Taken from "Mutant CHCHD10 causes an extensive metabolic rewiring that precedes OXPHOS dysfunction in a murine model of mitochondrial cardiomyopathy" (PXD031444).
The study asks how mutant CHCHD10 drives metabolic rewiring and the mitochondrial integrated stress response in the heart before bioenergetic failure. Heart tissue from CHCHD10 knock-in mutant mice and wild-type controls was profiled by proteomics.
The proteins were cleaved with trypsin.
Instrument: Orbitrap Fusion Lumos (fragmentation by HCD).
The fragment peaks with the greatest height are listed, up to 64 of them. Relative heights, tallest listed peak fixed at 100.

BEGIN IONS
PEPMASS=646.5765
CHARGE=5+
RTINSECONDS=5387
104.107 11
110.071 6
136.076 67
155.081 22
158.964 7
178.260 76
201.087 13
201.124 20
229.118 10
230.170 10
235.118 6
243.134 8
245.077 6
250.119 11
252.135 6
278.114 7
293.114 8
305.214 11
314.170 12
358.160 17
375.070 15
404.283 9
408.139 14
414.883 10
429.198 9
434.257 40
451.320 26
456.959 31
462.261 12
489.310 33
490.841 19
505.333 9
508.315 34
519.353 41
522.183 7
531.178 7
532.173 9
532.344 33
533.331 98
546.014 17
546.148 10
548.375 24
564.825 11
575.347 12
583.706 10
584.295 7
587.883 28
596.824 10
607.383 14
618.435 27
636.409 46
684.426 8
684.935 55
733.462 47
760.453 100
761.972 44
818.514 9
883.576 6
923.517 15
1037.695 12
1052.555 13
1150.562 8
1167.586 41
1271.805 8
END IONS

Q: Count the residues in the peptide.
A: Its length is 21 residues.

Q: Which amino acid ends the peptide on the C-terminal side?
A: Residue: lysine (K).

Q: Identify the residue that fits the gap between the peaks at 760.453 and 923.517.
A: The difference is 163.064, which corresponds to tyrosine (Y), residue mass 163.063.

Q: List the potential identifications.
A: [TMTpro]-EVINYEDIEALIGPPPHGPK[TMTpro]K[TMTpro] (confidence 99%)

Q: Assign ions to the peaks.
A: imm H 110.071, imm Y 136.076, int GP 155.081, int EA 201.087, int DI-CO 201.124, int DI 229.118, int PH 235.118, int IE 243.134, int ED 245.077, int NY-CO 250.119, int GPP 252.135, int NY 278.114, int YE 293.114, cleaved tag 305.214, int IEA 314.170, int EDI 358.160, int YED 408.139, int DIEA 429.198, b(1) 434.257, y(1) 451.320, y(7)+++ 456.959, y(8)+++ 489.310, y(3)++ 490.841, a(2) 505.333, y(9)+++ 508.315, y(4)++ 519.353, int NYED 522.183, b(2) 533.331, y(10)+++ 546.014, y(11)+++ 583.706, y(5)++ 587.883, y(12)+++ 607.383, y(6)++ 636.409, y(7)++ 684.935, y(8)++ 733.462, b(4) 760.453, y(9)++ 761.972, y(10)++ 818.514, b(5) 923.517, y(4) 1037.695, b(6) 1052.555, b(7)-NH3 1150.562, b(7) 1167.586, y(6) 1271.805

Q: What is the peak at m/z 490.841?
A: The ion at m/z 490.841 is y(3)++, corresponding to the last 3 residues (PKK), charge 2+.

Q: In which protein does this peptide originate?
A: Mitochondrial inner membrane m-AAA protease component paraplegin (Spg7, Q3ULF4), residues 736 to 756.

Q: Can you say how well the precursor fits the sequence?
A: The computed m/z is 646.5748; the error is therefore +2.6 ppm.